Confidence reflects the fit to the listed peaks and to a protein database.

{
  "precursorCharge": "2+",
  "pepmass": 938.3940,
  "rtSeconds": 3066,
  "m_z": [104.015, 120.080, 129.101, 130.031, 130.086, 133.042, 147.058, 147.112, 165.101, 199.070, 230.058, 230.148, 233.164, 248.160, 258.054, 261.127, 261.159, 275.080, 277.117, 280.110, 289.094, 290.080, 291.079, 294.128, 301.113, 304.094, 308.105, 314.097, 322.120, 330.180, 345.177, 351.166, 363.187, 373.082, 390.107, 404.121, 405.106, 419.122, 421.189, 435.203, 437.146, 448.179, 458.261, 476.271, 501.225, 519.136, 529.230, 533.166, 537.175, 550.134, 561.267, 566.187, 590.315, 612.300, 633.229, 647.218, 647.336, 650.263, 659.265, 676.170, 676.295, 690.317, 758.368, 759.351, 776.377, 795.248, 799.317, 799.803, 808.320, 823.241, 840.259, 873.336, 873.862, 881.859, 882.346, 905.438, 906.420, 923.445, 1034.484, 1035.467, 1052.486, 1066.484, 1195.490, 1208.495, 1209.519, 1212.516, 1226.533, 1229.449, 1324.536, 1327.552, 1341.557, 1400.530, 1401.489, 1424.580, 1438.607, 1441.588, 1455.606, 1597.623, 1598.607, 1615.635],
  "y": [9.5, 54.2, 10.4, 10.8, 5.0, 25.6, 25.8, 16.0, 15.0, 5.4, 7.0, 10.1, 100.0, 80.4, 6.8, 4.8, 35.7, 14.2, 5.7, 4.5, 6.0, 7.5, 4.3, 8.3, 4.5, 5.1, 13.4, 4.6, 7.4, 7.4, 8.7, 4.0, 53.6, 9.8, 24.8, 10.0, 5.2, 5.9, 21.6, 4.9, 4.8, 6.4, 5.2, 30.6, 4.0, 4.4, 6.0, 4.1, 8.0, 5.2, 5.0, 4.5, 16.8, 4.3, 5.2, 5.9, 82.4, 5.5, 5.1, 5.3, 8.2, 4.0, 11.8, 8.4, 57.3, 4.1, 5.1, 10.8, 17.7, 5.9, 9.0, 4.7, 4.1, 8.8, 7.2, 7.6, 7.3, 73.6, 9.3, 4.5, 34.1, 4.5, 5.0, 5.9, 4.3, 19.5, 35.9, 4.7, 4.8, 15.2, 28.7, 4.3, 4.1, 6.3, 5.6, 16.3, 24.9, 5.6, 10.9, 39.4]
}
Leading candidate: IFC(cam)ND(me)C(cam)EFEGNLDTK, probability 75% / IFC(cam)NDC(cam)E(me)FEGNLDTK, probability 15%
Protein match: Hydrogenase maturation factor HypA (hypA, Q6M0H0) | Location: 76-90 | Taxon: Methanococcus maripaludis
Annotated peaks, assuming the first: a2 233.164, y6 647.336, y2 248.160, y8 923.445, y7 776.377, immonium F 120.080, y3 363.187, y13 1615.635, b2 261.159, y9 1052.486, y4 476.271, y11 1341.557, immonium C(cam) 133.042, y12 1455.606, b3 421.189, y10 1212.516, y13++ 808.320, y5 590.315, y1 147.112, int. C(cam)N 275.080, int. FC(cam) 308.105, y7-H2O 758.368, y13-NH3 1598.607, y13-NH3++ 799.803, y1-H2O 129.101, y2-H2O 230.148, int. C(cam)ND(me) 404.121, y9-H2O 1034.484, y14++ 881.859, y3-H2O 345.177, y7-NH3 759.351, y8-H2O 905.438, int. D(me)C(cam) 290.080, y8-NH3 906.420, int. FEGN 448.179, int. D(me)C(cam)E 419.122, int. EF 277.117, y13-H2O 1597.623, y4-H2O 458.261, y13-H2O++ 799.317, y1-NH3 130.086, y10-NH3 1195.490, int. C(cam)EF 437.146, y11-NH3 1324.536, y14-NH3++ 873.336, b9 1229.449, int. FC(cam)-CO 280.110, y9-NH3 1035.467, int. D(me)C(cam)EF 566.187, int. EGN 301.113, b11 1400.530, int. ND(me)C(cam)E 533.166

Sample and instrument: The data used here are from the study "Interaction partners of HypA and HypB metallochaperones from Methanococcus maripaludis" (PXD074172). The origin of the sample is Methanococcus maripaludis. Sample conditions: material: Strep-Tactin affinity-purified protein complexes. The sample was digested using trypsin. Mass spectrometer: Orbitrap Fusion Lumos.